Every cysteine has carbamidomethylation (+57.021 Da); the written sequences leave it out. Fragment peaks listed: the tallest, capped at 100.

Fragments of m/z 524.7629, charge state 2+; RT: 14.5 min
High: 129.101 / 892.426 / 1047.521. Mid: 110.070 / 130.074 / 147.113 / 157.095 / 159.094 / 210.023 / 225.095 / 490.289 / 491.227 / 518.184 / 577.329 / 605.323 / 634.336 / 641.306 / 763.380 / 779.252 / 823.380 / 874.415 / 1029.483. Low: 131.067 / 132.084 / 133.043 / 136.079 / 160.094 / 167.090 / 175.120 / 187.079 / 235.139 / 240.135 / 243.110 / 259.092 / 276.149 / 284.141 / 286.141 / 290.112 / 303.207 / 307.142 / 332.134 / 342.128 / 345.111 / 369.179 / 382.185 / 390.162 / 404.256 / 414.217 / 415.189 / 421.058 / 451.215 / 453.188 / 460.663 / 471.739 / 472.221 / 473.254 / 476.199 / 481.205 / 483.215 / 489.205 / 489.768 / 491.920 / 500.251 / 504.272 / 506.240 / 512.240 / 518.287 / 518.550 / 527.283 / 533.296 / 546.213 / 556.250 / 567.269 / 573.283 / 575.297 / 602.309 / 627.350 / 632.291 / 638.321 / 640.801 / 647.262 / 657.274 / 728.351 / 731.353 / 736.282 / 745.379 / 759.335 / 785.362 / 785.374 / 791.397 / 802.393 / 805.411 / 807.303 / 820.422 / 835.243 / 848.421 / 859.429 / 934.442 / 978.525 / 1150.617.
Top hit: GVEETETGVK
Certainty: high, 99%
Runners-up: n/a
PTMs: none
Precursor mass error: +2.7 ppm
Share of listed intensity explained: 21%
Bonds covered: 7 of 9
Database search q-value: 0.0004
Neutral mass: 1047.511 Da
Residues the ladder does not order: G1-V2, G8-V9
Assigned peaks: 147.11 [y1] | 303.21 [y3] | 404.26 [y4] | 533.30 [y5] | 634.34 [y6] | 763.38 [y7] | 892.43 [y8] | 157.10 [b2] | 286.14 [b3] | 415.19 [b4] | 745.38 [y7-H2O] | 874.42 [y8-H2O] | 129.10 [a2]

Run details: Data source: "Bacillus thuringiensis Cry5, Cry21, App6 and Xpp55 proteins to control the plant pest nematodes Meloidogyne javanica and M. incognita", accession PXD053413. The analysed material came from Bacillus thuringiensis. Enzyme: trypsin. Acquisition was done on TripleTOF 6600.